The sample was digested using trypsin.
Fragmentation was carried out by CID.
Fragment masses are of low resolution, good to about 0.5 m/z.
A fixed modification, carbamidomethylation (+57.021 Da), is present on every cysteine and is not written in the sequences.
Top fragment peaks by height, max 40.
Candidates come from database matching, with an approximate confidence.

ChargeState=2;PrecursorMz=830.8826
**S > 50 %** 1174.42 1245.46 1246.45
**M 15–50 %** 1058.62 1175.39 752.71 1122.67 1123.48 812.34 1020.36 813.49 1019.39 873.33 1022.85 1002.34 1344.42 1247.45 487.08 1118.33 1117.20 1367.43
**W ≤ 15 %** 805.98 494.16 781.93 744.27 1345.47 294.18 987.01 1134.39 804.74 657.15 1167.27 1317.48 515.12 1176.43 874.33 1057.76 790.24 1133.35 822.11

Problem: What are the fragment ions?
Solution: 294.18 -> y2 +FK; 494.16 -> y4 +TV; 657.15 -> y5 +Y; 744.27 -> y6 +S; 873.33 -> y7 +E; 1002.34 -> y8 +E; 1174.42 -> y10 +GD; 1245.46 -> y11 +A; 1344.42 -> y12 +V; 752.71 -> y13²⁺ +C; 487.08 -> b5; 1167.27 -> b11; 1367.43 -> b13 +TV; 874.33 -> y7 13C; 1175.39 -> y10 13C; 1246.45 -> y11 13C; 1345.47 -> y12 13C

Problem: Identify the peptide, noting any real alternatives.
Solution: VGCVAGDEESYTVFK
Chance of being right: 99%
Other candidates: n/a

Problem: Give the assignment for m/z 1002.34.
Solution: m/z 1002.34 is due to y8, that is, the last 8 residues (EESYTVFK), charge 1+.

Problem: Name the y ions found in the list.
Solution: y2, y4, y5, y6, y7, y8, y10, y11, y12 and y13.

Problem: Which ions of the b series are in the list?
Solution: b5, b11 and b13.

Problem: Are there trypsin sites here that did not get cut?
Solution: It has none.